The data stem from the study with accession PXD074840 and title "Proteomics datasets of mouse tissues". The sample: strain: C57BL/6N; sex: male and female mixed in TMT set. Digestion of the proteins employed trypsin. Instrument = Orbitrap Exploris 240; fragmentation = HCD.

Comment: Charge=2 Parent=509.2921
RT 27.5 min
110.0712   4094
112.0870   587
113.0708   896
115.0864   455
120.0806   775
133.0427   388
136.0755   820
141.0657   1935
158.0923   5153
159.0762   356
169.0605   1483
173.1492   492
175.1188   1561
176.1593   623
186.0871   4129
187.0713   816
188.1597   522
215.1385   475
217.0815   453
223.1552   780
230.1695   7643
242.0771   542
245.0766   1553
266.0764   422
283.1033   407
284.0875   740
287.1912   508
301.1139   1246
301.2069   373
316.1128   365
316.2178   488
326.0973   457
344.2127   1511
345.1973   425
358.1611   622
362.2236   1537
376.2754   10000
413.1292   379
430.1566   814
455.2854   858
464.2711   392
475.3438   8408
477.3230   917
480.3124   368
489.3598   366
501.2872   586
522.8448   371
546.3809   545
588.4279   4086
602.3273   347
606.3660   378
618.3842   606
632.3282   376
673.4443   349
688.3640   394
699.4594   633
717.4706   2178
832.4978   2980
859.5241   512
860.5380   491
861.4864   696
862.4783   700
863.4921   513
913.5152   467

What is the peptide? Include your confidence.
* NADELVK[TMT6plex] (near certain)

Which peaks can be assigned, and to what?
m/z 158.0923: a2+
m/z 159.0762: internal AD-CO
m/z 169.0605: b2-NH3+
m/z 186.0871: b2+
m/z 187.0713: internal AD
m/z 217.0815: internal DE-CO
m/z 230.1695: whole tag
m/z 245.0766: internal DE
m/z 283.1033: b3-H2O+
m/z 284.0875: b3-NH3+
m/z 301.1139: b3+
m/z 316.1128: internal ADE
m/z 358.1611: internal DEL
m/z 376.2754: y1+
m/z 413.1292: b4-NH3+
m/z 430.1566: b4+
m/z 475.3438: y2+
m/z 588.4279: y3+
m/z 699.4594: y4-H2O+
m/z 717.4706: y4+
m/z 832.4978: y5+

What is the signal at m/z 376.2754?
Ion: y1+. m/z: 376.2754. Corresponds to the last residue (K), charge 1+.

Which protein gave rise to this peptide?
T-complex protein 1 subunit alpha (Tcp1, P11983), residues 103 to 109.

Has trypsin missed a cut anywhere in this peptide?
Missed cleavages: none.

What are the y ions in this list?
y1, y2, y3, y4 and y5.